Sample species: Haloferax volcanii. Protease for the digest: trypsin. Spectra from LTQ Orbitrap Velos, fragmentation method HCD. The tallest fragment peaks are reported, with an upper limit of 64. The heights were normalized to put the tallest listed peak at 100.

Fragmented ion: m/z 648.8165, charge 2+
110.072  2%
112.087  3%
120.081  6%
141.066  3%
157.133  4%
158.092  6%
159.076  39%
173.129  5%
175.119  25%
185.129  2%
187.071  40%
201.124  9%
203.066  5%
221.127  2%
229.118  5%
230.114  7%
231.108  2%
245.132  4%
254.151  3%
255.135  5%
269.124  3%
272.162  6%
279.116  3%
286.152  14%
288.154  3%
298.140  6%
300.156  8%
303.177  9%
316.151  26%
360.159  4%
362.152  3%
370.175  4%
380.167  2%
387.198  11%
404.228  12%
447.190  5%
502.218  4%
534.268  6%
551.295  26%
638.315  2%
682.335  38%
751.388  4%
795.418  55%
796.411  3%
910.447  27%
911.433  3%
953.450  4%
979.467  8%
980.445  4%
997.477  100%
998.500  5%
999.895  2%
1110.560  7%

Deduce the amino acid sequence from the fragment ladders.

The precursor sits at m/z 648.8165 with charge 2+, so the neutral mass is 1295.618 Da.

The y ions, taken from the C-terminus, build up from water plus a proton (19.018):
y1 175.119: +156.101 = R
y2 303.177: +128.058 = Q
y3 404.228: +101.051 = T
y4 551.295: +147.067 = F
y5 682.335: +131.040 = M
y6 795.418: +113.083 = L/I
y7 910.447: +115.029 = D
y8 997.477: +87.030 = S
y9 1110.560: +113.083 = L/I
Final y -> MH+: 186.07 = a mass that would fit W, or A + D, or E + G

b-ion ladder, read starting at the N-terminus, from a single proton (1.007):
b? 187.071: +186.064 = a mass that would fit W, or A + D, or E + G
b? 300.156: +113.085 = L/I
b? 502.218: +202.062 = a mass that would fit A + M, or C + V, or D + S

Together the steps give <gap 186.064>LSDLMFTQR, with each open stretch written as its mass. Read L as L or I.

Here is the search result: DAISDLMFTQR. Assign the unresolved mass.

The gap of 186.064 is DA, calculated 186.064.
Calculated mass 1295.618 Da; observed 1295.618 Da.

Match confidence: high, 99%
Fragment assignments:
- y1 +R, 175.119
- y2 +Q, 303.177
- y3 +T, 404.228
- y4 +F, 551.295
- y5 +M, 682.335
- y6 +L, 795.418
- y7 +D, 910.447
- y8 +S, 997.477
- y9 +I, 1110.560
- b2 +DA, 187.071
- b3 +I, 300.156
- b5 +SD, 502.218
- y1-NH3, 158.092
- y2-NH3, 286.152
- y3-NH3, 387.198
- y4-NH3, 534.268
- y8-H2O, 979.467
- y8-NH3, 980.445
- a2, 159.076
- a3, 272.162
- int. AI-CO, 157.133
- int. IS-CO, 173.129
- int. AI, 185.129
- int. IS, 201.124
- int. SD, 203.066
- int. DL, 229.118
- int. TQ, 230.114
- int. LM, 245.132
- int. MF, 279.116
- int. ISD-H2O, 298.140
- int. ISD, 316.151
- int. DLM, 360.159
- int. MFT-H2O, 362.152
- int. MFT, 380.167
- int. SDLM, 447.190
- Imm-R-NH3, 112.087
- Imm-F, 120.081